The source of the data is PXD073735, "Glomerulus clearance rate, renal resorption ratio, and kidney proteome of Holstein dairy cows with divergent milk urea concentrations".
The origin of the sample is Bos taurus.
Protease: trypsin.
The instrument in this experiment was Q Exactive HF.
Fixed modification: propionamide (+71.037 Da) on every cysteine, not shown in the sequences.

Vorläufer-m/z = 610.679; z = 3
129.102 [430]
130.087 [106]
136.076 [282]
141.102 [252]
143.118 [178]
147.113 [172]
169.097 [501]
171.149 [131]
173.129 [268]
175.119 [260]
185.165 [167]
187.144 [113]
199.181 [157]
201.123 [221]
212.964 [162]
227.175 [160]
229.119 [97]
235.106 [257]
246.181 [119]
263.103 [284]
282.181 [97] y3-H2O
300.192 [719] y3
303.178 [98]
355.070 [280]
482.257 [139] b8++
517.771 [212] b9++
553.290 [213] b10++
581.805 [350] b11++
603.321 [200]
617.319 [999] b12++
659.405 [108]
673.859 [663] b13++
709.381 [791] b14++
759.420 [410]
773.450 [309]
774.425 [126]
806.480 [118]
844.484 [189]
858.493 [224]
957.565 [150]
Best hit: RDELLAQHAAGALALPAL
Confidence: highly likely
Elemental formula: C81H136N24O24
Share of listed intensity explained: 39%
From protein: Epiplakin 1 (EPPK1, A0A3Q1LMV9)
Protein's organism: Bos taurus
Termini: one end was not made by the enzyme
Order not fixed by the main ion series: R1-H8, P16-L18